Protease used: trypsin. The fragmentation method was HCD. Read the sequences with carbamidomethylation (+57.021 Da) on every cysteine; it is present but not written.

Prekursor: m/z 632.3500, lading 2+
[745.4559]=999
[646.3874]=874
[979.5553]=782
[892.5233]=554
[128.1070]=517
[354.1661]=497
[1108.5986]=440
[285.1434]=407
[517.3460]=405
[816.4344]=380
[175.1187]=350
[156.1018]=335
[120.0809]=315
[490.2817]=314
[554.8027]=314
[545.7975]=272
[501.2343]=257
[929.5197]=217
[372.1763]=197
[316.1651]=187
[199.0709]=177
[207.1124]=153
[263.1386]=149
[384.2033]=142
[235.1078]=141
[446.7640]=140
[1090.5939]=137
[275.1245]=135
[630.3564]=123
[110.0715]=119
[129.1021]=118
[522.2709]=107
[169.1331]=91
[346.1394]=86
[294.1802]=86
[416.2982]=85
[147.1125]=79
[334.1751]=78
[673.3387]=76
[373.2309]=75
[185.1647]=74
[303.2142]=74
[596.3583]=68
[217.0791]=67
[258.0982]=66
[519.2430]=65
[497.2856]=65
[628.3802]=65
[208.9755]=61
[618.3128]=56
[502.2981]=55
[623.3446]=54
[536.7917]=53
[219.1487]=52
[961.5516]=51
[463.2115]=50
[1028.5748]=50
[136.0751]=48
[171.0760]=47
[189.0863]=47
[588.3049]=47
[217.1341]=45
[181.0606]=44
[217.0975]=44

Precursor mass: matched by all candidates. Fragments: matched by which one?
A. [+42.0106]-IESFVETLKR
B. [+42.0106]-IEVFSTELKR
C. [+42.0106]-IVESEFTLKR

A: [+42.0106]-IESFVETLKR. b and y ion matches: 18 for A, 11 for B and 7 for C.

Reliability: firm
Marked peaks: 745.4559 (y6) | 646.3874 (y5) | 979.5553 (y8) | 892.5233 (y7) | 128.1070 (a1) | 354.1661 (b3-H2O) | 1108.5986 (y9) | 285.1434 (b2) | 517.3460 (y4) | 175.1187 (y1) | 156.1018 (b1) | 120.0809 (imm. F) | 490.2817 (y8++) | 554.8027 (y9++) | 545.7975 (y9-H2O++) | 501.2343 (b4-H2O) | 372.1763 (b3) | 316.1651 (SFV-H2O internal) | 207.1124 (SF-CO internal) | 235.1078 (SF internal) | 446.7640 (y7++) | 1090.5939 (y9-H2O) | 416.2982 (y3) | 334.1751 (SFV internal) | 373.2309 (y6++) | 303.2142 (y2) | 519.2430 (b4) | 628.3802 (y5-H2O) | 618.3128 (b5) | 623.3446 (parent-H2O++) | 961.5516 (y8-H2O) | 217.0975 (SF-H2O internal)